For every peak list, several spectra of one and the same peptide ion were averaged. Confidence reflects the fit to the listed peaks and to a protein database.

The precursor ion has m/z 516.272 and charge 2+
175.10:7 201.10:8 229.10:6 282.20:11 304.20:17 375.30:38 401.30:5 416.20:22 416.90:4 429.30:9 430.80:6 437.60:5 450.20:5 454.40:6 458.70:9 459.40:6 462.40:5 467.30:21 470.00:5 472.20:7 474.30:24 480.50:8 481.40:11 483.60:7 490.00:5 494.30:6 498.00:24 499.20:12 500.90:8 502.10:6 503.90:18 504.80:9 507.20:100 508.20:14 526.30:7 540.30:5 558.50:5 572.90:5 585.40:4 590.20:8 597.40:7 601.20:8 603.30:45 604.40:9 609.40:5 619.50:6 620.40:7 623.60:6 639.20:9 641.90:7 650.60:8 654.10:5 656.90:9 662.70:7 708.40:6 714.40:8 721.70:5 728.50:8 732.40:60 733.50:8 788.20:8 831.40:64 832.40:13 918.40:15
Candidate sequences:
- LSVEEVAER (99%)
Modifications: none
Monoisotopic mass: 1030.5295 Da
Share of listed intensity explained: 59%
Protein match: Uncharacterized protein C57A7.06 (SPAC57A7.06, P87137)
Organism: Schizosaccharomyces pombe
Peak identities: 175.10 y1 | 304.20 y2 | 375.30 y3 | 474.30 y4 | 603.30 y5 | 732.40 y6 | 831.40 y7 | 416.20 y7^2 | 918.40 y8 | 201.10 b2 | 429.30 b4 | 728.50 b7 | 585.40 y5-H2O | 714.40 y6-H2O | 282.20 b3-H2O | 540.30 b5-H2O | 401.30 a4 | 507.20 p-H2O^2 | 604.40 y5 13C | 733.50 y6 13C | 832.40 y7 13C

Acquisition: The sample comes from Schizosaccharomyces pombe. Frag. method: CID. Fragment m/z values are accurate only to about 0.5.